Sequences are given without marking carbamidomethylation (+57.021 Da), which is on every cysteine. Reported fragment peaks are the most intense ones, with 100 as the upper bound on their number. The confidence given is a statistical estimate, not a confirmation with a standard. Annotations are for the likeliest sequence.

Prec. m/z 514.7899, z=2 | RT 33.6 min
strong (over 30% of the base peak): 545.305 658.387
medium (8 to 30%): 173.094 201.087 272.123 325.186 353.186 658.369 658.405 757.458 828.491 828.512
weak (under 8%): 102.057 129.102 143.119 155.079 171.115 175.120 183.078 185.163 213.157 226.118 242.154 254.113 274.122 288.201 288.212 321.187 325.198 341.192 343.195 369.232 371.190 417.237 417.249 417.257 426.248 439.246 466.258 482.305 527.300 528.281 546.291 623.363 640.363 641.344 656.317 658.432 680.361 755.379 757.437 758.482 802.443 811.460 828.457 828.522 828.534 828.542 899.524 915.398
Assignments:
175.120	y1 +R
288.201	y2 +I
417.249	y3 +E
545.305	y4 +Q
658.387	y5 +L
757.458	y6 +V
828.491	y7 +A
899.524	y8 +A
201.087	b2 +EA
272.123	b3 +A
371.190	b4 +V
527.300	y4-H2O
528.281	y4-NH3
321.187	y5-NH3^2
811.460	y7-NH3
183.078	b2-H2O
254.113	b3-H2O
353.186	b4-H2O
466.258	b5-H2O
173.094	a2
343.195	a4
185.163	int(VL-CO)
213.157	int(VL)
Call: EAAVLQEIR
Confidence: firm
Formula: C44H77N13O15; Monoisotopic mass: 1027.5662 Da; Explained intensity: 66%; Measured neutral mass: 1027.565 Da

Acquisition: The study covers Pan troglodytes and Pongo pygmaeus. Sample conditions: material: sperm cells. Protein cleavage by trypsin. The measurements were made on Orbitrap Fusion.